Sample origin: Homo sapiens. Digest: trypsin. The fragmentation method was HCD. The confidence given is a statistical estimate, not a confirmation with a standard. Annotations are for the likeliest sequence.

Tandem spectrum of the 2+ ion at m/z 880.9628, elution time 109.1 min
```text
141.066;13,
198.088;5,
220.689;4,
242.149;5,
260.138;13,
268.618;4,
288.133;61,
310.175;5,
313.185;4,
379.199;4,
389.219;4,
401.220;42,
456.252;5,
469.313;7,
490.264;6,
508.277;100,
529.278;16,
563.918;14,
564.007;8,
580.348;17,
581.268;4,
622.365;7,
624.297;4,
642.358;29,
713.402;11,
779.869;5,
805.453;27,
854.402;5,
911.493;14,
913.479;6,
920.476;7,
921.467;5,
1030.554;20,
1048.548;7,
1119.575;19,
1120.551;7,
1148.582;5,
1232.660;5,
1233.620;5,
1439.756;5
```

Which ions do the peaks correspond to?
y2 310.175 | y4 508.277 | y7 805.453 | y8 920.476 | y9 1048.548 | y10 1119.575 | y11 1232.660 | b1 141.066 | b2 288.133 | b3 401.220 | b4 529.278 | b5 642.358 | b6 713.402 | y4-H2O 490.264 | a2 260.138 | int LQ 242.149 | int QLA 313.185 | int FLQ 389.219

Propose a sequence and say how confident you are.
1. [+43.0058]-PFLQLAQDPTVPTYK - 0.99

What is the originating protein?
PH and SEC7 domain-containing protein 4 (PSD4, Q8NDX1), residues 765 to 779.

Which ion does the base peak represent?
m/z: 508.277 | Ion: y4 | Description: the last 4 residues (PTYK), charge 1+

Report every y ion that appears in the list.
y2, y4, y7, y8, y9, y10 and y11.